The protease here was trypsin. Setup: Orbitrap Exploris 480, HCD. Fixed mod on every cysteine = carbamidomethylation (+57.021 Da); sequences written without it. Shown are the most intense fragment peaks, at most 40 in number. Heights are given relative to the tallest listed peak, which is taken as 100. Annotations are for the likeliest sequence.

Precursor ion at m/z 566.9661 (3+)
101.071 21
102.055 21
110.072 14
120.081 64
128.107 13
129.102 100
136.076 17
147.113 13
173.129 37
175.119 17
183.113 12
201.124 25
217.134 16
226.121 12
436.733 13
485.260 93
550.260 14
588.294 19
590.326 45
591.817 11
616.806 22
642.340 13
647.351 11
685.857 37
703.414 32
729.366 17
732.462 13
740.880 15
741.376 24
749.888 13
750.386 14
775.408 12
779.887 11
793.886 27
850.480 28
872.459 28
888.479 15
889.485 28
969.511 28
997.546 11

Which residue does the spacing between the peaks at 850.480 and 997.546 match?
With a residue mass of 147.068, phenylalanine (F) matches the gap of 147.066.

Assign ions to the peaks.
147.113 is y1, 590.326 is y5, 703.414 is y6, 850.480 is y7, 997.546 is y8, 591.817 is y10^2, 642.340 is y11^2, 685.857 is y12^2, 749.888 is y13^2, 201.124 is b2, 588.294 is b6, 129.102 is y1-18, 740.880 is y13-18^2, 741.376 is y13-17^2, 183.113 is b2-18, 173.129 is a2, 101.071 is imm(Q), 102.055 is imm(E), 120.081 is imm(F), 750.386 is y13^2+i

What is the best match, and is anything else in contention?
VTQSTANFFISEARK (confidence 0.99)

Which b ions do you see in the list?
b2 and b6.

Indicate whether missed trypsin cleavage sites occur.
The chain stayed uncut after R14, which makes 1.

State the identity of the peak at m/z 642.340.
The signal at m/z 642.340 corresponds to y11^2, namely the last 11 residues (TANFFISEARK), charge 2+.

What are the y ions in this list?
y1, y5, y6, y7, y8, y10, y11, y12 and y13.